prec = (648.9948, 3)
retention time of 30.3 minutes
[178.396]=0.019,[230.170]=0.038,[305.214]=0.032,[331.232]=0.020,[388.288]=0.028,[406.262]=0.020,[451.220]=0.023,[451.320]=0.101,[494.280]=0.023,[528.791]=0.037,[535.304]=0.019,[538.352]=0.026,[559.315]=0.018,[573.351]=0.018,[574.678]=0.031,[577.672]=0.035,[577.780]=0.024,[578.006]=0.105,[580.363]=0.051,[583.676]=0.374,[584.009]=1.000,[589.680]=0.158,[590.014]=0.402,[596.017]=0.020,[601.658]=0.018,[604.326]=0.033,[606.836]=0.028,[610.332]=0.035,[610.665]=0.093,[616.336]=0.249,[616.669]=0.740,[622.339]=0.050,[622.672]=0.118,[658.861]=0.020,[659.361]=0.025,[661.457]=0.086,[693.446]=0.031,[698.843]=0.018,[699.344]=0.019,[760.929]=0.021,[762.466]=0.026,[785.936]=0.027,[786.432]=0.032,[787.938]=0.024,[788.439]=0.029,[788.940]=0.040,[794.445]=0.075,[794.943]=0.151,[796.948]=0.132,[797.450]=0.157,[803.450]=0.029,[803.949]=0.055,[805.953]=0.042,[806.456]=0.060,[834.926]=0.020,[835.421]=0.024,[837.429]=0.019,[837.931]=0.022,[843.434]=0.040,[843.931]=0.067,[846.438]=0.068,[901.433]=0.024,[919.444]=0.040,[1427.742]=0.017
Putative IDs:
  (+304.21)-TES(+79.97)LNRS(+79.97)IEK(+304.21), 90%
Modified residues: a TMTpro tag on the N-terminus, phosphorylation on S3, phosphorylation on S7 and a TMTpro tag on K10
Formula: C64[13C]14H137N17[15N]4O31P2
Monoisotopic mass: 1943.9616 Da
Precursor error: +0.5 ppm
Share of listed intensity explained: 13%
Cleavages seen: 6 of 9
Protein: Lymphocyte-specific protein 1 (LSP1, P33241)
Protein positions: 202-211
Neutral mass: 1943.963 Da
Interpreted peaks:
| m/z | ion |
|---|---|
| 305.21 | intact tag |
| 406.26 | b1 |
| 451.32 | y1 |
| 494.28 | b6-H3PO4 2+ |
| 535.30 | b2 |
| 573.35 | y7-H3PO4 2+ |
| 577.78 | b7-H3PO4 2+ |
| 580.36 | y2 |
| 604.33 | b3-H3PO4 |
| 616.34 | p-H3PO4 3+ |
| 622.34 | y7 2+ |
| 693.45 | y3 |
| 698.84 | b9-H3PO4 2+ |
| 699.34 | b9-H3PO4 2+ M+1 |
| 762.47 | y4-H3PO4 |

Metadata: The sample comes from Homo sapiens. The study examines the dependency of acute leukemia cells on noncanonical PI3Kγ signaling, including PAK1 as a substrate, and the effects of the PI3Kγ inhibitor eganelisib. These runs are two injections of one TMTpro-18plex multiplexed phosphopeptide-enriched sample, so the conditions are mixed within each run. Digestion: trypsin. Spectra from Orbitrap Fusion Lumos, fragmentation method HCD.